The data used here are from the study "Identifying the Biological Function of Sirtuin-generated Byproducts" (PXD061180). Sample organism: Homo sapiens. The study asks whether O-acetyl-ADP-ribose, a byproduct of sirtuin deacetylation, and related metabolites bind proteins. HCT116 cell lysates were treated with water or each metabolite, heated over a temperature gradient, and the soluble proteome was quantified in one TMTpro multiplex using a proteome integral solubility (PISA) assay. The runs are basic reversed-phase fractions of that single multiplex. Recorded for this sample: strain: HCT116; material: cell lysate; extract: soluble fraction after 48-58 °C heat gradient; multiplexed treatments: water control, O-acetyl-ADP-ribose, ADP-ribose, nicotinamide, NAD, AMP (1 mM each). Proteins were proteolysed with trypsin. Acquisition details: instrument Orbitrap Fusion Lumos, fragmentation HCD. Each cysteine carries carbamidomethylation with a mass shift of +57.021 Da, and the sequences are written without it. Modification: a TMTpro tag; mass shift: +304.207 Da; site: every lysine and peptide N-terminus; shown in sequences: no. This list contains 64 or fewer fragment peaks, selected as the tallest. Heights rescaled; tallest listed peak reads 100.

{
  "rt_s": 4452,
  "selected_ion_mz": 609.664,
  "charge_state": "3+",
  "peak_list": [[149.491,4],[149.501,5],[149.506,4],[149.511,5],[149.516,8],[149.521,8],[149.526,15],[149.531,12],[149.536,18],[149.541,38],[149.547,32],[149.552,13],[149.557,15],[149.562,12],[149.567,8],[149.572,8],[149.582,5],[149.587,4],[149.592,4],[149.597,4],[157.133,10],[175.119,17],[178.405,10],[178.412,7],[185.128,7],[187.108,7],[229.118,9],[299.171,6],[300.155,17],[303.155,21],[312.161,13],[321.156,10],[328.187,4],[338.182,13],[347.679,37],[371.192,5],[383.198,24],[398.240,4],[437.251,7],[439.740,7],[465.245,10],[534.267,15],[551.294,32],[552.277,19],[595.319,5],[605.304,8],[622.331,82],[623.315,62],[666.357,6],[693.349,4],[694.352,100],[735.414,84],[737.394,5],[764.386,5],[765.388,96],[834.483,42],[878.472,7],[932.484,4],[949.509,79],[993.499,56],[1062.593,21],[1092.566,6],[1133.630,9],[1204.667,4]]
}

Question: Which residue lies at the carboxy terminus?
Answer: The residue is arginine (R).

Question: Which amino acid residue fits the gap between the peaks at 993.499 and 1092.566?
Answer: The interval measures 99.067 and matches valine (V), residue mass 99.068.

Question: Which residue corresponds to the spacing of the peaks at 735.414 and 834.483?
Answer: The residue matching the gap of 99.069 is valine (V), residue mass 99.068.

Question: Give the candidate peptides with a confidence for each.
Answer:
1. CSAAALDVLANVYR	0.99

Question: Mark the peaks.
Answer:
b4	694.352
b5	765.388
y6	735.414
y5	622.331
y8	949.509
b3	623.315
b7	993.499
y7	834.483
y4	551.294
y5-NH3 2+	303.155
y9	1062.593
b2	552.277
internal ALD	300.155
y1	175.119
b2-H2O	534.267
y2	338.182
y2-NH3	321.156
internal AL-CO	157.133
b1	465.245
internal LD	229.118
y10	1133.630
b3-H2O	605.304
internal AL	185.128
y3	437.251
b6	878.472
internal LAN	299.171
b8	1092.566
a4	666.357
a3	595.319
a5	737.394
internal AALD	371.192
y8-NH3	932.484
y11	1204.667
internal LDV	328.187
internal VLAN	398.240

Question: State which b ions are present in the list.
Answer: b1, b2, b3, b4, b5, b6, b7 and b8.

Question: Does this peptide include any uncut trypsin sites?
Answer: No.

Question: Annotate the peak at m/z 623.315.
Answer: Ion: b3. m/z: 623.315. Corresponds to the first 3 residues (CSA), charge 1+.